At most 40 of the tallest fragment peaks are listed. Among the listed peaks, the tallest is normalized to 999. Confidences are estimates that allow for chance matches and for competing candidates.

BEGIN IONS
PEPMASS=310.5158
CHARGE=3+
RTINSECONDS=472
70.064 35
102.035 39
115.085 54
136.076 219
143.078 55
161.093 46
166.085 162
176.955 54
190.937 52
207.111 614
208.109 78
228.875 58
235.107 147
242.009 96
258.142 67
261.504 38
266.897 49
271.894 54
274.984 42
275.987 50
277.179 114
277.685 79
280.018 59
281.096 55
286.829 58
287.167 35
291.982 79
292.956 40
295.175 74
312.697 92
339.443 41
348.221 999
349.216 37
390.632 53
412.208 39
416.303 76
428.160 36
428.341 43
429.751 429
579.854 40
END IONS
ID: AYAAHLKR 0.98
PTMs: none
Chemical formula: C42H68N14O10
Calculated monoisotopic mass: 928.5243 Da
Error: +1.4 ppm
Intensity explained: 60%
Bonds covered: 5 of 7
Protein: 40S ribosomal protein S19-1 (L484_021008, W9QIN8)
Residues: 18-25
Stretches of unproven order: L6-R8
Marked peaks:
m/z 136.076: imm(Y)
m/z 207.111: a(2)
m/z 235.107: b(2)
m/z 277.179: y(4)(2+)
m/z 312.697: y(5)(2+)
m/z 348.221: y(6)(2+)
m/z 416.303: y(3)
m/z 429.751: y(7)(2+)

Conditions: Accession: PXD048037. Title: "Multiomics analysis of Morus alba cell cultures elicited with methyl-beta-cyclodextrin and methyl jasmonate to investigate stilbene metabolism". The sample was obtained from Morus alba. Recorded for this sample: material: suspension culture cells; extract: total protein, phenol extraction, tryptic digest; treatment: control (unelicited); time: 72 h. Enzyme: trypsin. Instrument and fragmentation method: 6550 iFunnel Q-TOF LC/MS, CID.